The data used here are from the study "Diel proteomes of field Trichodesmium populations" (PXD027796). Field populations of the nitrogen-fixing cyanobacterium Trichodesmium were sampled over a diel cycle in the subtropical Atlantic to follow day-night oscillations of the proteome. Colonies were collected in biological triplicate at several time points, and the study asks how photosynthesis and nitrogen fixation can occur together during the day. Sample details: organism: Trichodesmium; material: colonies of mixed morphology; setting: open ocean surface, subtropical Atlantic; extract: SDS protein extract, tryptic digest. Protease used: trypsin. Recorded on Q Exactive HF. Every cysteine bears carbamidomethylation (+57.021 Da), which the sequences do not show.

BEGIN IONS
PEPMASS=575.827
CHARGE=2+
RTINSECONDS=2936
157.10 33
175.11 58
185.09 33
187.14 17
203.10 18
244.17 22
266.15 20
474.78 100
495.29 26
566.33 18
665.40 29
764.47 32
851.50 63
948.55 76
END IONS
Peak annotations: 495.29 (y4+) | 566.33 (y5+) | 665.40 (y6+) | 764.47 (y7+) | 851.50 (y8+) | 948.55 (y9+) | 474.78 (y9++) | 203.10 (b2+) | 185.09 (b2-H2O+) | 175.11 (a2+)
Shortlist:
1. TTPSVVAYGKK (confidence 0.99)
PTMs: none; Elemental formula: C52H87N13O16; Intensity explained: 83%; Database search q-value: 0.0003; Order taken from the database: Y8-K11